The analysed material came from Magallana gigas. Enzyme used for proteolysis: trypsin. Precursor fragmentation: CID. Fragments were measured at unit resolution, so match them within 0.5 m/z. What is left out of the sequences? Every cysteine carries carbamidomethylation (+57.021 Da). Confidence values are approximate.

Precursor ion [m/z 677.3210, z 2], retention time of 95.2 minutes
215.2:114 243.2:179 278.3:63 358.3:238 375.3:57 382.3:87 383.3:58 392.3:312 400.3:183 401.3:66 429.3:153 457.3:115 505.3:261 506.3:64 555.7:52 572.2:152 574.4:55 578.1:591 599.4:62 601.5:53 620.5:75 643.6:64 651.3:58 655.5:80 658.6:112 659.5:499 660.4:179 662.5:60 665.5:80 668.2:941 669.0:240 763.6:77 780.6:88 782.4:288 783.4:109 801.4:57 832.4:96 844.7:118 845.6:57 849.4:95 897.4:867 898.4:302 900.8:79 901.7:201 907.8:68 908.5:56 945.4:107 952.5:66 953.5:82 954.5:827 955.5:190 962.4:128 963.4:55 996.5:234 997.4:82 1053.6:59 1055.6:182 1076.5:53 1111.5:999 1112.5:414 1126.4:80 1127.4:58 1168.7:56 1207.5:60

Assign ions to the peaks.
215.2 = a2, 243.2 = b2, 278.3 = y2, 358.3 = b3, 375.3 = y3-NH3, 392.3 = y3, 429.3 = a4, 457.3 = b4, 505.3 = y4, 506.3 = y4 13C, 572.2 = b5, 651.3 = y5-NH3, 668.2 = parent-H2O++, 782.4 = y6, 783.4 = y6 13C, 832.4 = b7-NH3, 849.4 = b7, 897.4 = y7, 898.4 = y7 13C, 945.4 = b8-NH3, 962.4 = b8, 963.4 = b8 13C, 996.5 = y8, 997.4 = y8 13C, 1076.5 = b9, 1111.5 = y9, 1112.5 = y9 13C, 1207.5 = b10

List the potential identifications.
LEDVDNYLNMK
Probability correct: 0.99

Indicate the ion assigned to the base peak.
m/z 1111.5 is due to y9, that is, the last 9 residues (DVDNYLNMK), charge 1+.